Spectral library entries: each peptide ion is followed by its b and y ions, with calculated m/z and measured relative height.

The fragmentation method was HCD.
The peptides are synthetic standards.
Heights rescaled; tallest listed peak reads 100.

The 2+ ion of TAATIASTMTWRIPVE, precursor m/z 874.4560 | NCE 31
148.060	7	y1+
173.092	33	b2+
244.129	24	b3+
247.129	10	y2+
344.182	62	y3+
345.177	39	b4+
457.266	13	y4+
458.261	14	b5+
529.298	7	b6+
613.367	27	y5+
799.446	28	y6+
900.494	35	y7+
1031.534	31	y8+
1132.582	29	y9+
1219.614	72	y10+
1290.651	100	y11+
1291.646	69	b12+
1403.735	16	y12+
1404.730	37	b13+
1504.783	5	y13+

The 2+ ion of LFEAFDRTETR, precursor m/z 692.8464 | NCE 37
175.119	40	y1+
261.160	40	b2+
276.167	100	y2+
331.683	60	y5++
389.196	3	y6++
390.202	13	b3+
405.209	5	y3+
461.239	5	b4+
462.730	3	y7++
498.249	38	y8++
506.257	14	y4+
562.770	5	y9++
608.308	1	b5+
636.304	12	y10++
662.358	6	y5+
723.335	1	b6+
777.385	2	y6+
879.436	5	b7+
980.484	3	b8+
995.490	1	y8+
1109.526	23	b9+
1124.533	2	y9+
1210.574	4	b10+

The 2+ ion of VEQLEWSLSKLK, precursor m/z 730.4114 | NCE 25
147.113	26	y1+
229.118	41	b2+
260.197	22	y2+
357.177	80	b3+
388.292	11	y3+
470.261	22	b4+
475.324	21	y4+
495.785	1	y8++
552.327	3	y9++
588.408	12	y5+
599.304	26	b5+
600.817	1	b10++
616.356	100	y10++
657.359	2	b11++
675.440	41	y6+
680.877	47	y11++
785.383	12	b6+
861.519	57	y7+
872.415	4	b7+
985.499	3	b8+
990.562	47	y8+
1072.531	3	b9+
1103.646	32	y9+
1200.626	3	b10+
1231.704	19	y10+
1313.710	11	b11+
1360.747	1	y11+

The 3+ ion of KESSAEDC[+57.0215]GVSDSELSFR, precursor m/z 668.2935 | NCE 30
173.092	3	b3++
175.119	4	y1+
258.145	3	b2+
322.187	4	y2+
409.219	20	y3+
503.246	5	b5+
522.303	30	y4+
632.289	13	b6+
651.346	16	y5+
738.378	33	y6+
747.316	8	b7+
853.405	25	y7+
907.346	5	b8+
940.437	100	y8+
964.368	45	b9+
1039.505	4	y9+
1063.436	10	b10+
1096.527	10	y10+

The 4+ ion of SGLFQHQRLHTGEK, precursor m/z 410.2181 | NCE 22
145.061	12	b2+
147.113	3	y1+
217.616	1	y4++
258.145	5	b3+
323.514	1	y8+++
333.177	1	y3+
335.669	1	b6++
369.200	3	y9+++
402.216	1	b10+++
405.213	1	b4+
411.886	4	y10+++
420.738	2	y7++
434.225	3	y4+
454.906	6	b12+++
460.909	81	y11+++
477.749	1	b8++
484.767	7	y8++
497.920	2	b13+++
498.604	76	y12+++
517.611	100	y13+++
553.297	15	y9++
571.283	1	y5+
602.820	1	b10++
617.326	11	y10++
681.855	2	b12++
690.860	14	y11++
968.527	1	y8+

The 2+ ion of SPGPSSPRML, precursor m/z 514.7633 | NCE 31
132.102	2	y1+
185.092	32	b2+
242.114	23	b3+
263.142	1	y2+
339.166	2	b4+
383.696	2	b8++
394.210	56	y7++
419.243	1	y3+
422.721	18	y8++
426.198	1	b5+
449.216	2	b9++
471.247	81	y9++
513.230	1	b6+
516.296	31	y4+
603.328	23	y5+
690.360	41	y6+
787.413	44	y7+
844.435	100	y8+
941.487	3	y9+